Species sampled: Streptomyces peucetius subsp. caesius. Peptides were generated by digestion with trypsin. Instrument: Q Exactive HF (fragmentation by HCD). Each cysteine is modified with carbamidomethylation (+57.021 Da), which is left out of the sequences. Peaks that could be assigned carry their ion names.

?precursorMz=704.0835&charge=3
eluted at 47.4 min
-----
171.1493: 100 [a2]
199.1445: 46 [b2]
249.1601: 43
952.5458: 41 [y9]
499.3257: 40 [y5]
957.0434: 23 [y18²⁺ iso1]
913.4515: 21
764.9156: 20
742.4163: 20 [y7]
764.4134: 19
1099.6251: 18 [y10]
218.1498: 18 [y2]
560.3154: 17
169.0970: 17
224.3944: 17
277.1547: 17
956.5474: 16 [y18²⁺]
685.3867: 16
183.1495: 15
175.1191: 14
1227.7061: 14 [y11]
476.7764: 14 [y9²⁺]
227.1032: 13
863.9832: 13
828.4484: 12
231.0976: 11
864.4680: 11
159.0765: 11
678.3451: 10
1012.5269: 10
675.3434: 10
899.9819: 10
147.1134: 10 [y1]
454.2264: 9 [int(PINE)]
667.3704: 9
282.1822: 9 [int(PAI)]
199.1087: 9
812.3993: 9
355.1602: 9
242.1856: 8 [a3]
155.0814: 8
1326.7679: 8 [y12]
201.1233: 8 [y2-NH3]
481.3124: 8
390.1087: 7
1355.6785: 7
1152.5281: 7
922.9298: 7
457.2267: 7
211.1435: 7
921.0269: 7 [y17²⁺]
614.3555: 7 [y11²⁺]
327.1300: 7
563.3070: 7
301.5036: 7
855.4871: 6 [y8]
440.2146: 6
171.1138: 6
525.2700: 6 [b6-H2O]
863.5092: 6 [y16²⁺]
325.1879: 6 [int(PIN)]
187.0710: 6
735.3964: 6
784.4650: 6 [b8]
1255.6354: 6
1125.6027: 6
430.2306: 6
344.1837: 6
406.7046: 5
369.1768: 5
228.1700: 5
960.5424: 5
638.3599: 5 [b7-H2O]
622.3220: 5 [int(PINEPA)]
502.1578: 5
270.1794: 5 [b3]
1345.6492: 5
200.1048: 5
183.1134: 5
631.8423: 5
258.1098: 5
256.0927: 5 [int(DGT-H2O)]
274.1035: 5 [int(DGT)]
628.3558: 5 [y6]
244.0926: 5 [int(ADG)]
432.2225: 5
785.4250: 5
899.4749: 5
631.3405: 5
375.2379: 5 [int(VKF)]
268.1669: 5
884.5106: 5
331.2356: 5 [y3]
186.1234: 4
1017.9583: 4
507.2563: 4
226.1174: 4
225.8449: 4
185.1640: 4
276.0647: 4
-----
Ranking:
1. VVADGTLKVKFPINEPAIAK [tentative, 50%]
2. VVADGTLKVKFPINEPALAK [tentative, 50%]
The I/L forms fit the peaks equally well.
Measured neutral mass: 2109.229 Da